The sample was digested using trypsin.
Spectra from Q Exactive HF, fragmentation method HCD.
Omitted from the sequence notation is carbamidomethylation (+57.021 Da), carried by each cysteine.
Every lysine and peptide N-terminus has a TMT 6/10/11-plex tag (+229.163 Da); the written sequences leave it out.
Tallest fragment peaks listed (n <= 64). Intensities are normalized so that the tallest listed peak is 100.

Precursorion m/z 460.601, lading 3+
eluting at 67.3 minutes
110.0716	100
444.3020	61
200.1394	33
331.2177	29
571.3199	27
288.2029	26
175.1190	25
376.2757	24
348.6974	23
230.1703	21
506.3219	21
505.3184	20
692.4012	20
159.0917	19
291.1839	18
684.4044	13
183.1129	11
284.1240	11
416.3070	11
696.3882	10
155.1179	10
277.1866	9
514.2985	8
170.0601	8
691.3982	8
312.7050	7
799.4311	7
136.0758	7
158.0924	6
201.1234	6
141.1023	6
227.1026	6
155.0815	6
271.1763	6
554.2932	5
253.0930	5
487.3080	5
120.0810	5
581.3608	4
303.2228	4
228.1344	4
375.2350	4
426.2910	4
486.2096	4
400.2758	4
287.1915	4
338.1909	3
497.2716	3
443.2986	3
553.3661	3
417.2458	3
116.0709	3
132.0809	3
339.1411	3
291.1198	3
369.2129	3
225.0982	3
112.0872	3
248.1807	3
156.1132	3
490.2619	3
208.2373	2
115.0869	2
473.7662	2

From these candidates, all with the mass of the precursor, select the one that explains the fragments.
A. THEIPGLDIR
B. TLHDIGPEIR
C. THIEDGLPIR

B
Count the b and y ions that match: 3 for A, 13 for B and 6 for C.

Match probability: 99%
Annotated peaks:
mz,ion
110.0716,H immonium
112.0872,R-17 immonium
155.0815,int. GP
158.0924,y1-17
175.1190,y1
225.0982,int. HD-28
227.1026,int. PE
230.1703,cleaved tag
253.0930,int. HD
271.1763,y2-17
284.1240,int. GPE
288.2029,y2
291.1839,b3^2
303.2228,a1
331.2177,b1
348.6974,b4^2
416.3070,a2
417.2458,y3
426.2910,b2-18
444.3020,b2
497.2716,y4-17
514.2985,y4
553.3661,a3
554.2932,y5-17
571.3199,y5
581.3608,b3
684.4044,y6
696.3882,b4
799.4311,y7